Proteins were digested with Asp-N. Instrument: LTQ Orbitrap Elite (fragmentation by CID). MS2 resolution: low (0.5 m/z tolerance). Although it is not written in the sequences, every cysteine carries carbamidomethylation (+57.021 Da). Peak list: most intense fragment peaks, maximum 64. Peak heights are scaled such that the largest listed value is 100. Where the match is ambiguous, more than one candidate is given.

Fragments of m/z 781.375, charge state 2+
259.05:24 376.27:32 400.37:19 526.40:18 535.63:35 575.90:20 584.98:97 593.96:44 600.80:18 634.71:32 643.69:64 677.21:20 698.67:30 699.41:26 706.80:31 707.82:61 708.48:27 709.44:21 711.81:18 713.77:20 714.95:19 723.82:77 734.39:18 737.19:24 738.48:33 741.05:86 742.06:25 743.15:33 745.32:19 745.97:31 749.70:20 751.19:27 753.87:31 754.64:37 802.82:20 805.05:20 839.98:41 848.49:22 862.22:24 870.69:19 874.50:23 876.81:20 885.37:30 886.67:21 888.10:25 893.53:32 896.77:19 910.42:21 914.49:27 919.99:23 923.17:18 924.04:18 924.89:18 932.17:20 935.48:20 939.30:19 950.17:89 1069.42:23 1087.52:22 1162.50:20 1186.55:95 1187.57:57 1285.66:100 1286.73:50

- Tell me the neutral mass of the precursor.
  The value is 1560.735 Da, the product of (m/z − 1.00728) and 2.

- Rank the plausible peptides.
  DVANPKMETTVVEE
How sure: 0.99

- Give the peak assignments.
  - y2-H2O, 259.05
- y3, 376.27
- b4, 400.37
- b11²⁺, 593.96
- y6, 677.21
- b13²⁺, 707.82
- y13²⁺, 723.82
- b8, 885.37
- b10-H2O, 1069.42
- b10, 1087.52
- y10, 1162.50
- b11, 1186.55
- b11 iso1, 1187.57
- b12, 1285.66
- b12 iso1, 1286.73

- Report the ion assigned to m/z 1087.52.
  You are looking at b10 at m/z 1087.52, which corresponds to the first 10 residues (DVANPKMETT), charge 1+.

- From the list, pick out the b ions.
  b4, b8, b10, b11, b12 and b13.

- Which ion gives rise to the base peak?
  Peak at m/z 1285.66, assigned b12: the first 12 residues (DVANPKMETTVV), charge 1+.